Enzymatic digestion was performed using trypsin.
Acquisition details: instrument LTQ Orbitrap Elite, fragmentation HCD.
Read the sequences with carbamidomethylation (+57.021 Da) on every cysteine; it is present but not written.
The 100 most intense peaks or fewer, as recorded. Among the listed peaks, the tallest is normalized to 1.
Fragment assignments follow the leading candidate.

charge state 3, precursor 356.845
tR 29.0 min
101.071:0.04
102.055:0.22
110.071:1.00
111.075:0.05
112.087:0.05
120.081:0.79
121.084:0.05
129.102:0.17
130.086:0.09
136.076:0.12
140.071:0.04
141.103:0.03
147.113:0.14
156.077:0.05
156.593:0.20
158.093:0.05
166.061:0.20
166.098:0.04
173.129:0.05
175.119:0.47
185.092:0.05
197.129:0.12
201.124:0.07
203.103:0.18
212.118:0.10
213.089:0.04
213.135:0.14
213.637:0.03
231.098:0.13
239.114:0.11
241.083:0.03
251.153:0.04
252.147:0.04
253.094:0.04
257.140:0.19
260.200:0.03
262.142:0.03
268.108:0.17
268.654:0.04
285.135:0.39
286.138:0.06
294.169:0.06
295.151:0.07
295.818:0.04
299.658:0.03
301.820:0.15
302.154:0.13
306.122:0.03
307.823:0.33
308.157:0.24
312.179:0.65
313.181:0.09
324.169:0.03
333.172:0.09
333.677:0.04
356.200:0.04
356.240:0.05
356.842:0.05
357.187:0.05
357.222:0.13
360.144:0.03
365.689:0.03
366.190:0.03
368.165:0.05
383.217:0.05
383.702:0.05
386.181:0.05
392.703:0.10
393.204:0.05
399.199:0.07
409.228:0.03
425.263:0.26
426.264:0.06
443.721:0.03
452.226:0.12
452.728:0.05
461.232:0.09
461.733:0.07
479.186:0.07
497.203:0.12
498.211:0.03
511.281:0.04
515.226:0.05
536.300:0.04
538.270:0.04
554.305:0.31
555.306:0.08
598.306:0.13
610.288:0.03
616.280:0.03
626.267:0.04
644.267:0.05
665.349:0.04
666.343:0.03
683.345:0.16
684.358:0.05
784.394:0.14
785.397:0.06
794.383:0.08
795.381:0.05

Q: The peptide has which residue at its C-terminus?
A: Arginine, written R.

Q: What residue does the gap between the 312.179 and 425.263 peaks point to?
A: The distance between the peaks is 113.084, which fits the residue mass of leucine or isoleucine (L/I), 113.084.

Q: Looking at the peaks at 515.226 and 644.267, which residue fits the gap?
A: Gap 129.041: glutamate (E), residue mass 129.043.

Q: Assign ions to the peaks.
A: 175.119 y1 +R, 312.179 y2 +H, 156.593 y2++, 425.263 y3 +L, 213.135 y3++, 554.305 y4 +E, 683.345 y5 +E, 784.394 y6 +T, 392.703 y6++, 461.232 y7++ +H, 307.823 y7+++, 285.135 b2 +FH, 386.181 b3 +T, 515.226 b4 +E, 644.267 b5 +E, 158.093 y1-NH3, 294.169 y2-H2O, 295.151 y2-NH3, 536.300 y4-H2O, 268.654 y4-H2O++, 333.172 y5-H2O++, 452.226 y7-H2O++, 257.140 a2, 203.103 TE-CO internal, 213.089 TE-H2O internal, 231.098 TE internal, 239.114 HT internal, 251.153 LH internal, 497.203 HTEE internal, 102.055 imm(E), 110.071 imm(H), 112.087 imm(R-NH3), 120.081 imm(F), 111.075 imm(H) isotope, 121.084 imm(F) isotope, 213.637 y3++ isotope, 286.138 b2 isotope, 308.157 y7+++ isotope, 313.181 y2 isotope, 333.677 y5-H2O++ isotope, 393.204 y6++ isotope, 426.264 y3 isotope, 452.728 y7-H2O++ isotope, 461.733 y7++ isotope, 498.211 HTEE internal isotope, 555.306 y4 isotope, 785.397 y6 isotope

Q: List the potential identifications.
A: FHTEELHR, confident, 99%